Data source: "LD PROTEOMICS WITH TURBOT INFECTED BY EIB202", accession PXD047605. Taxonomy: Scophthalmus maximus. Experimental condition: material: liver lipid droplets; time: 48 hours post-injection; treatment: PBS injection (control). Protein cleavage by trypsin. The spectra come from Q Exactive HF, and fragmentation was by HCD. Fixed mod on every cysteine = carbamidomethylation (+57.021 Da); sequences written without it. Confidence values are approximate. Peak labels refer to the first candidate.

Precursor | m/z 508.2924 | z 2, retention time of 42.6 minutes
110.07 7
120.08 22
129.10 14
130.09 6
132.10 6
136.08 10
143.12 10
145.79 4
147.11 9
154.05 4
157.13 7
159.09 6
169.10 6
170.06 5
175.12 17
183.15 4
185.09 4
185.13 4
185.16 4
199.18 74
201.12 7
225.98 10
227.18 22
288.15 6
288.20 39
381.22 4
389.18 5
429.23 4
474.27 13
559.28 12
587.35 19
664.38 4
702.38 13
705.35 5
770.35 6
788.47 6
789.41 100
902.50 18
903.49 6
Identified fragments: int. IA-CO 157.13; y1 175.12; int. IA 185.13; a2 199.18; int. LS 201.12; b2 227.18; y2 288.20; b4 429.23; y4 474.27; y5 587.35; y6 702.38; y7 789.41; y8 902.50
Possible sequences:
- LLSDIADLR (0.99)
PTMs: none; Chemical formula: C44H78N12O15; Error: -0.7 ppm; Share of listed intensity explained: 64%; Backbone bonds with an ion: 7 of 8; Protein's organism: Scophthalmus maximus; Specificity: one end was not made by the enzyme